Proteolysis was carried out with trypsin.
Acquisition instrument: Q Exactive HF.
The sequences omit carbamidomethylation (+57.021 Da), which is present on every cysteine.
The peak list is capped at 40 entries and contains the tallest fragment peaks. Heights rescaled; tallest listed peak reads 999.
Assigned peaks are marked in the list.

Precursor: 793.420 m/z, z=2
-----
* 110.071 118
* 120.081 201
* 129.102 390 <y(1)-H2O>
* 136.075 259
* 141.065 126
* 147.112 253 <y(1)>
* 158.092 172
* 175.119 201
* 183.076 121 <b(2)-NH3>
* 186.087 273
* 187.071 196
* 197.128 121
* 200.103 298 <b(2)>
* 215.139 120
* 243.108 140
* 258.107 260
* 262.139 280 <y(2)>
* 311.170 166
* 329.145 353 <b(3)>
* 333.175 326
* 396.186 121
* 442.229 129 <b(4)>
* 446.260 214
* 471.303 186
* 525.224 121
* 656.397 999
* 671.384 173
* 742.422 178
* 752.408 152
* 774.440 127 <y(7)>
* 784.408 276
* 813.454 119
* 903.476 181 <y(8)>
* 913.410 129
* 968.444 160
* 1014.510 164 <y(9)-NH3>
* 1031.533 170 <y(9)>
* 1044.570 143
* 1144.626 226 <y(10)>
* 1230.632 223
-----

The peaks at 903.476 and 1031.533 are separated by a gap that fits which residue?
Difference 128.057, in line with glutamine (Q) (residue mass 128.059).

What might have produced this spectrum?
AQELLQESVNVLDK
Posterior probability: 90%
Likely co-fragmented peptide: QGGLGEM(+15.99)QIPLLADK, charge 2, m/z 793.42; its peaks: b(2) 186.087, b(3) 243.108, y(3) 333.175, y(4) 446.260, y(6) 656.397, y(9) 1044.570, y(11) 1230.632